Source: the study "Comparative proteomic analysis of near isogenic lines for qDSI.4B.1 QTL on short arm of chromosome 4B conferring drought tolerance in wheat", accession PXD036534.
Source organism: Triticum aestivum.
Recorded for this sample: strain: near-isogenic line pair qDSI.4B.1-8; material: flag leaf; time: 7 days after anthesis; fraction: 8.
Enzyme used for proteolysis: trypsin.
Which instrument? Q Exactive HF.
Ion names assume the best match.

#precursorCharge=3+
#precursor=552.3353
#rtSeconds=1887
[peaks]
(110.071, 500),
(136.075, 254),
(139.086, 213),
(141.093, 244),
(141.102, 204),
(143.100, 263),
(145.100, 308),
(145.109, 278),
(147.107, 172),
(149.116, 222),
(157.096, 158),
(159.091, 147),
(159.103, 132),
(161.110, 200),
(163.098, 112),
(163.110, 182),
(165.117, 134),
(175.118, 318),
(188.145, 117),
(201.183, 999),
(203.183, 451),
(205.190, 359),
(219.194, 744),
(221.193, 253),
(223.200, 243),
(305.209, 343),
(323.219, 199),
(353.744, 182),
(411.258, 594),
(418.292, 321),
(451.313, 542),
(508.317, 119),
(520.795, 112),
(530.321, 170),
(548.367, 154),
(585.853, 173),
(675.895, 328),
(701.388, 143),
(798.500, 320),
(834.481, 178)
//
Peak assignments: 305.209 (whole tag); 353.744 (y(3)++); 411.258 (y(4)++); 418.292 (b(1)); 451.313 (y(1)); 834.481 (b(5))
Best candidate: (+304.21)-ILTSDDRVK(+304.21) (98%)
Modifications: an iTRAQ 8-plex tag on the N-terminus and an iTRAQ 8-plex tag on K9 | Calculated monoisotopic mass: 1653.9875 Da | Mass error: -2.1 ppm | Cleavages seen: 4 of 8 | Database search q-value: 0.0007 | Neutral mass: 1653.984 Da | Residues whose order the peaks leave open: L2-D5, R7-V8